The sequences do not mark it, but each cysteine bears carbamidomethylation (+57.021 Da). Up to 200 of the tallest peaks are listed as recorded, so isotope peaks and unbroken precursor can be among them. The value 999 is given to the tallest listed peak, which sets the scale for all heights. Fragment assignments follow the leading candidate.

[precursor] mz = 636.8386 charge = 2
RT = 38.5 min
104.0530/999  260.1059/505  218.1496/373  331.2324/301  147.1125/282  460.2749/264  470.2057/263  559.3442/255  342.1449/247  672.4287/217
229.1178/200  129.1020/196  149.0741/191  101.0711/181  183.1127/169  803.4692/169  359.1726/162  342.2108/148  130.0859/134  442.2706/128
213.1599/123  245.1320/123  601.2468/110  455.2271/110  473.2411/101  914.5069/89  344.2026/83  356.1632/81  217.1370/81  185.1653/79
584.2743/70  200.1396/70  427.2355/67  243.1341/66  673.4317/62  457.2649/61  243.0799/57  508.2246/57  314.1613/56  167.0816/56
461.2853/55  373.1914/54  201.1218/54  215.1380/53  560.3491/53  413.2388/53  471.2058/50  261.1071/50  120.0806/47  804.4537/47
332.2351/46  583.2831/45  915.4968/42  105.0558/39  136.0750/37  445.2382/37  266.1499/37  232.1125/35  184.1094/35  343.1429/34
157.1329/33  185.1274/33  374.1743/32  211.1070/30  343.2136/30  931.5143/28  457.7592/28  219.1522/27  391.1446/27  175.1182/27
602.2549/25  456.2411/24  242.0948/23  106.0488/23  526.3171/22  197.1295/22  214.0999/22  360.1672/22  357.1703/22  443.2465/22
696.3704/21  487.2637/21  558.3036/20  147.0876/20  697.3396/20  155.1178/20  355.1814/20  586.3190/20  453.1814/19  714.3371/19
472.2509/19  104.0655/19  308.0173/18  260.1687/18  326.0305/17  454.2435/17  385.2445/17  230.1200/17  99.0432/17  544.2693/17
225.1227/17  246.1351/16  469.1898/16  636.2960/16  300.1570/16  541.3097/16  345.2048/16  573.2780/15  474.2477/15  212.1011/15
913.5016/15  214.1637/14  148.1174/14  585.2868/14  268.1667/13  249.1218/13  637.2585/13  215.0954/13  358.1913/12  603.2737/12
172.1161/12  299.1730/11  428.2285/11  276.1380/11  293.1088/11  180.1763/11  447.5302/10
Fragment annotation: none
Assignment: unassigned

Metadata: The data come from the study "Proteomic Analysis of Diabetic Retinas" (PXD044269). The sample derives from Mus musculus. Retina lysates in T-PER, SDS-PAGE with lanes cut into 3 fractions, in-gel trypsin digestion; nano-LC on a C18 column coupled to a Q Exactive HF-X, top-18 data-dependent MS2. Recorded for this sample: strain: C57BL/6J; material: retina; extract: global proteome (no glycan enrichment). Digestion protease: trypsin. Peptides were fragmented with HCD.